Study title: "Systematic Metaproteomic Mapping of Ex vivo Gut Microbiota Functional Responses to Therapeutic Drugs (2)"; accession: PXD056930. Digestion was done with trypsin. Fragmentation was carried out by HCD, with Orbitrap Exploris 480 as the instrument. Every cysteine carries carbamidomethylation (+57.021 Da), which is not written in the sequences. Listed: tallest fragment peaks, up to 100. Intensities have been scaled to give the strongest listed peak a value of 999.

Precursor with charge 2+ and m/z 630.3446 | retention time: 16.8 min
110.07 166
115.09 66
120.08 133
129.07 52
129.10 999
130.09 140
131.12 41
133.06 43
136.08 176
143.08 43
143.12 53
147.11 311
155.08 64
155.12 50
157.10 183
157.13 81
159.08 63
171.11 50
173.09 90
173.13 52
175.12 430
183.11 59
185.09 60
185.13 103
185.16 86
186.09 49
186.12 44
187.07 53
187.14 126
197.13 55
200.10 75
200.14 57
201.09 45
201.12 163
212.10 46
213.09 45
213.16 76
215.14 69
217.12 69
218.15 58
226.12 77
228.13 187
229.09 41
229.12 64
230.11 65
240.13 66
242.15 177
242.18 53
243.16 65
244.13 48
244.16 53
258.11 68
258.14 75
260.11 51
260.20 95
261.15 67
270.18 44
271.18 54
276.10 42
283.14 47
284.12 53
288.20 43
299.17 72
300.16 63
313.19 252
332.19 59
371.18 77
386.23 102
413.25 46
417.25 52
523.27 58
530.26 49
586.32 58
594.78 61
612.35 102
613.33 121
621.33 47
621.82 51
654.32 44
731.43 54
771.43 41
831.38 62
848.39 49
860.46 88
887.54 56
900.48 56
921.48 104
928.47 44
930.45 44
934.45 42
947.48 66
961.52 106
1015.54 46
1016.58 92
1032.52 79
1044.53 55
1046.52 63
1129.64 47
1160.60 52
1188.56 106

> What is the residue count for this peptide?
A total of 12 residues.

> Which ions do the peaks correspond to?
129.10,a2
130.09,y1-NH3
147.11,y1
157.10,b2
200.10,int GAA
200.14,a3
228.13,b3
244.13,y2-H2O
271.18,a4
299.17,b4
621.82,precursor-NH3²⁺
731.43,y6
860.46,y7
961.52,y8
1160.60,y11

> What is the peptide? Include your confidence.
{"VGAATEVELKDK": "very strong, 99%"}

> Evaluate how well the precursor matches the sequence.
Error -1.8 ppm vs. calculated m/z 630.3457.